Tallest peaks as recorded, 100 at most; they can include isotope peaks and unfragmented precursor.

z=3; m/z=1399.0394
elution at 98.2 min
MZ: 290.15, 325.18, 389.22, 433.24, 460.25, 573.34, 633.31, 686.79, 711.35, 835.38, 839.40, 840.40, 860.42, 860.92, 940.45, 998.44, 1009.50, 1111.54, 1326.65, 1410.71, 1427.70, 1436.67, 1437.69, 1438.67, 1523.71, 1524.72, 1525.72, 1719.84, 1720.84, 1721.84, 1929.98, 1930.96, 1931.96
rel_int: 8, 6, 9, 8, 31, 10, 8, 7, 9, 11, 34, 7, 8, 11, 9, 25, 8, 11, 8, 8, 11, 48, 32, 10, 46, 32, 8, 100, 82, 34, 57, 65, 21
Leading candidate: AAFVAIGN(+0.98)TYGFLTPNLWAEQPLPVSPLDIYSDEASAQK
Confidence: fair
Alternatives: AAFVAIGNTYGFLTPNLWAEQPLPVSPLDIYSDEASAQK at M+1 - speculative
The extra dalton could be deamidation or an isotope peak.
Precursor neutral mass: 4194.096 Da
Marked peaks, assuming the first:
1719.84,y_16+
1720.84,y_16+ M+1
1929.98,y_18+
1436.67,y_13+
1523.71,y_14+
1721.84,y_16+ M+2
1524.72,y_14+ M+1
460.25,b_5+
998.44,y_9+
1427.70,b_14+
860.92,y_16++ M+1
835.38,y_8+
1111.54,y_10+
573.34,b_6+
389.22,b_4+
633.31,y_6+
1410.71,b_14-NH3+
290.15,b_3+
1326.65,b_13+
433.24,y_4+
1009.50,b_10+
1525.72,y_14+ M+2
860.42,y_16++
325.18,internal PNL

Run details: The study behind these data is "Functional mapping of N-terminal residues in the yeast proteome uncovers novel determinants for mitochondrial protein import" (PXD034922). Derived from Saccharomyces cerevisiae. Conditions of this sample: strain: BY4741; material: cells; genotype: ARD1-protein A tagged; treatment: bait Ard1p (NatA); extract: IgG affinity purification of translating ribosomes (sel-TRAP). Protein cleavage by trypsin. Note that the data were acquired on Q Exactive with HCD fragmentation.